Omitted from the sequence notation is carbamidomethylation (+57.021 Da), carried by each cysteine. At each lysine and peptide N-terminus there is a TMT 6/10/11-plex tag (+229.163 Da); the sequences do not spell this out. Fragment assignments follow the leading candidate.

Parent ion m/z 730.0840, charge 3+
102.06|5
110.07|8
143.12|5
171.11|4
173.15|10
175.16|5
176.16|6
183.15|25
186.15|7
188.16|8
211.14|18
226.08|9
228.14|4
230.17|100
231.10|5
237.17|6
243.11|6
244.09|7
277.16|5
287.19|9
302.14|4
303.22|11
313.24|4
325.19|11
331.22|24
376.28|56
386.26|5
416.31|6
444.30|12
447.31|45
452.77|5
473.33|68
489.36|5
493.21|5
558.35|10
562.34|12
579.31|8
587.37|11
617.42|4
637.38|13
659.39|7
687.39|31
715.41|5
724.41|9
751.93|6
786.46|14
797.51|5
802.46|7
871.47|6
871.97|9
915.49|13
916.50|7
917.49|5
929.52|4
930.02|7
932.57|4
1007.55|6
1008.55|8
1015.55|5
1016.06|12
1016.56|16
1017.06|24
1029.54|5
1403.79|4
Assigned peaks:
376.28	y1
447.31	y2
562.34	y3
932.57	y6
637.38	y9(2+)
929.52	y14(2+)
331.22	b1
444.30	b2
558.35	b3
687.39	b4
786.46	b5
1029.54	b7
871.47	b13(2+)
802.46	y5-17
303.22	a1
416.31	a2
659.39	a4
724.41	precursor-17(3+)
102.06	imm E
230.17	intact tag
871.97	b13(2+) M+1
930.02	y14(2+) M+1
Candidates:
1. TINEVENQVLTRDAK	secure
Elemental formula: C88[13C]8H164N24[15N]2O31
Monoisotopic mass: 2187.2265 Da
Precursor mass error: +1.7 ppm
Explained intensity: 50%
Bond coverage: 11 of 14
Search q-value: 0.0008
Source protein: Alpha-actinin-3 (Actn3, O88990)
Protein positions: 740-754
Residues the ladder does not order: Q8-V9, L10-R12

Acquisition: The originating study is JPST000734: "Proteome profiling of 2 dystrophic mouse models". The specimen is from Mus musculus. Recorded for this sample: strain: C57BL/6 background; material: tibialis anterior muscle; health: mixed: healthy and Duchenne muscular dystrophy models; time: 80 weeks of age; multiplexed genotypes: wild type, mdx, mdx52 (3 mice each); fraction: IEF fraction 61. Proteins were subjected to digestion with trypsin. Spectra from Q Exactive, fragmentation method HCD.